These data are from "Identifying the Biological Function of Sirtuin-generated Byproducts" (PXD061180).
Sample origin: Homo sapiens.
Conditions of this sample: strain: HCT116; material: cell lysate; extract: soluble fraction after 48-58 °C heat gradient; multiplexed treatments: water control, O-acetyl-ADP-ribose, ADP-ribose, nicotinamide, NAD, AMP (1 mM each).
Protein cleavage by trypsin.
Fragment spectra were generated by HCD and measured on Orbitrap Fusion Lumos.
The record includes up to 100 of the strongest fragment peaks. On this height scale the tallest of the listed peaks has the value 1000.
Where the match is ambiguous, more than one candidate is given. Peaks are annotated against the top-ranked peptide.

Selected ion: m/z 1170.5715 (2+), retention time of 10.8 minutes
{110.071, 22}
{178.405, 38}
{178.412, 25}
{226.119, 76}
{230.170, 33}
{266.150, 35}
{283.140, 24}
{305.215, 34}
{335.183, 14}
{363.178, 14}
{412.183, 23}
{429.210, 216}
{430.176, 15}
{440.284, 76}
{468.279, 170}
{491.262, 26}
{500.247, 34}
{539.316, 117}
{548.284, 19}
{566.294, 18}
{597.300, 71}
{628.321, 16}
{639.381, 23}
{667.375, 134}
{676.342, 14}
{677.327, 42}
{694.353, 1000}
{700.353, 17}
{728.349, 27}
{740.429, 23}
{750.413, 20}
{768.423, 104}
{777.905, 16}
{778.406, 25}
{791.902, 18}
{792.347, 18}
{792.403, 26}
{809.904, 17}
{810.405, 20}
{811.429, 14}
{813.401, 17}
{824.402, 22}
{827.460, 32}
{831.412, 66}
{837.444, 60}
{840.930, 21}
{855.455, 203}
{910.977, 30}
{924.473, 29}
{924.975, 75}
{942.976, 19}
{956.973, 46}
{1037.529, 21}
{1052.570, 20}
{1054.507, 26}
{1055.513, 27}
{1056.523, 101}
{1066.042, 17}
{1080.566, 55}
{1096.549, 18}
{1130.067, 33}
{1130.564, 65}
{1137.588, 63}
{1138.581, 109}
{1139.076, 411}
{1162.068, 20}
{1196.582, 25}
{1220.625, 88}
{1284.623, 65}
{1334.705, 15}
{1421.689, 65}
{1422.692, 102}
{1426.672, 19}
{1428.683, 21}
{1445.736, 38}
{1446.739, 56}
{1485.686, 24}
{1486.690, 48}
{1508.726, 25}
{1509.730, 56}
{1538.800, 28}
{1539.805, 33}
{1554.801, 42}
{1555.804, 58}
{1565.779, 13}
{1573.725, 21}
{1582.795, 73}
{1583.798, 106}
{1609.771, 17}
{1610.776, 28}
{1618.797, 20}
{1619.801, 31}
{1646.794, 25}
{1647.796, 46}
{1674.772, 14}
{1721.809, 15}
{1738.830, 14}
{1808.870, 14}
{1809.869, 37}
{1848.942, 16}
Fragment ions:
429.210 → y4
500.247 → y5 +A
597.300 → y6 +P
694.353 → y7 +P
831.412 → y8 +H
1056.523 → y10 +PQ
1485.686 → y14
468.279 → b1 +(+304.21)-Y
539.316 → b2 +A
667.375 → b3 +Q
768.423 → b4 +T
855.455 → b5 +S
1080.566 → b7 +PQ
1137.588 → b8 +G
1284.623 → b9 +M(+15.99)
1509.730 → b11 +PQ
1646.794 → b12 +H
412.183 → y4-NH3
677.327 → y7-NH3
1196.582 → y12-CH4SO
1421.689 → y14-CH4SO
1508.726 → y15-CH4SO
1609.771 → y16-CH4SO
1808.870 → y18-CH4SO
750.413 → b4-H2O
837.444 → b5-H2O
1220.625 → b9-CH4SO
1445.736 → b11-CH4SO
1582.795 → b12-CH4SO
440.284 → a1
639.381 → a3
740.429 → a4
827.460 → a5
1052.570 → a7
1618.797 → a12
1138.581 → precursor-CH4SO++
1162.068 → precursor-NH3++
226.119 → PQ internal
266.150 → PPA internal
283.140 → PQG internal
363.178 → PQH internal
430.176 → PQGM(+15.99) internal
491.262 → PPAPQ internal
548.284 → PPAPQG internal
628.321 → PQHPPA internal
110.071 → imm H
305.215 → intact tag
1422.692 → y14-CH4SO isotope
1446.739 → b11-CH4SO isotope
1583.798 → b12-CH4SO isotope
1610.776 → y16-CH4SO isotope
1619.801 → a12 isotope
1647.796 → b12 isotope
Peptide call: (+304.21)-YAQTSPQGM(+15.99)PQHPPAPQGQ (prob. 99%)
Modifications: a TMTpro tag on the N-terminus and oxidation on M9; Molecular formula: C95[13C]7H155N27[15N]2O32S; Mass error: -0.2 ppm; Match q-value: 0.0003; Stretches of unproven order: P6-Q7, P10-Q11, P16-Q19